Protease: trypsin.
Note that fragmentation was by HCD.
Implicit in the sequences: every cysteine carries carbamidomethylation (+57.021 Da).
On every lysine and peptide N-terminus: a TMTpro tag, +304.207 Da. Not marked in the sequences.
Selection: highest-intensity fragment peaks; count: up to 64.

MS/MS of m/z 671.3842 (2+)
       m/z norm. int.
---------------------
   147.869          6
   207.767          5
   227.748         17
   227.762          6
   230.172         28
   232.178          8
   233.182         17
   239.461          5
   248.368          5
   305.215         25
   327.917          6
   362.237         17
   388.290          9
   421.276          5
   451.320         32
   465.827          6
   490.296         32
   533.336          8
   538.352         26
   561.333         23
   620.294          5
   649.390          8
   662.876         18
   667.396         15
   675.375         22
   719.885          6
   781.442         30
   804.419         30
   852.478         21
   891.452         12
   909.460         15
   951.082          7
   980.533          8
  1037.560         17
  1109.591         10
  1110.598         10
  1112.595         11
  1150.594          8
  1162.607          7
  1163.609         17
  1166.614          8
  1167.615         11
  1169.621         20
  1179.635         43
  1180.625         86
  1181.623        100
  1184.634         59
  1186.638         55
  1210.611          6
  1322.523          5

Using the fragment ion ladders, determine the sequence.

Given a precursor m/z of 671.3842 and a charge of 2+, the neutral mass equals 1340.754 Da.

From a start of water plus a proton (19.018), the y ions read from the C-terminal end:
y1 451.320: +432.302 = K(+304.21)
y2 538.352: +87.032 = S
y3 667.396: +129.044 = E
y4 781.442: +114.046 = N
y5 852.478: +71.036 = A
y6 980.533: +128.055 = Q
Last y ion to MH+: 361.23 = G with the terminal +304.21

From the N-terminus, the b series, with one proton (1.007) as its origin:
b1 362.237: +361.230 = G with the terminal +304.21
b2 490.296: +128.059 = Q
b3 561.333: +71.037 = A
b4 675.375: +114.042 = N
b5 804.419: +129.044 = E
b6 891.452: +87.033 = S
The whole peptide (MH+ - H2O) lies 432.30 above the last b ion, matching K(+304.21)

The peptide assignment is GQANESK, for which the calculated mass is 1340.755 Da.

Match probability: 99%
Marked peaks: 305.215 whole tag, 362.237 b1, 451.320 y1, 490.296 b2, 533.336 a3, 538.352 y2, 561.333 b3, 649.390 y3-H2O, 662.876 p-NH3++, 667.396 y3, 675.375 b4, 781.442 y4, 804.419 b5, 852.478 y5, 891.452 b6, 980.533 y6